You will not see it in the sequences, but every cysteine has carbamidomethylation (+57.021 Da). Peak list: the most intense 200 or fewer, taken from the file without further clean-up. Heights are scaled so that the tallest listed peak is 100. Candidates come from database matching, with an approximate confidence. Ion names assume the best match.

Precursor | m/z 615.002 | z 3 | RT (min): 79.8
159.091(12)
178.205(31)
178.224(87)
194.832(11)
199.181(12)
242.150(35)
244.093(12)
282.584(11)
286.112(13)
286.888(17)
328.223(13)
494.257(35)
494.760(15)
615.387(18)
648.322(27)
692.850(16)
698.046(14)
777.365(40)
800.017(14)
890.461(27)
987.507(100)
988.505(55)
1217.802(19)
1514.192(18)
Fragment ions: 648.322 [y4]; 777.365 [y5]; 890.461 [y6]; 987.507 [y7]; 494.257 [y7^2]; 242.150 [b2]; 328.223 [internal-LLT]; 159.091 [imm W]; 494.760 [y7^2+i]; 988.505 [y7+i]
Proposed sequence: LQLLTWTPLEAK(gg)CR [fairly confident, 90%]
Monoisotopic mass: 1841.9822 Da
Share of listed intensity explained: 55%
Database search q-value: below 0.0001
Protein: PAX3- and PAX7-binding protein 1 (PAXBP1, Q9Y5B6)
Protein positions: 632-645
Organism: Homo sapiens
Order not fixed by the main ion series: L1-Q2, L3-T7, A11-R14

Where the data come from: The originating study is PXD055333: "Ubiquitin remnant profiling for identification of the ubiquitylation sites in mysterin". The sample analysed here came from Homo sapiens. The sample: strain: HEK293T; material: cells; genotype: mysterin RZ finger mutant (H4509A) overexpression; extract: K-ε-GG ubiquitin remnant peptide enrichment. Digestion: trypsin. Instrument and fragmentation method: Orbitrap Fusion Lumos, HCD.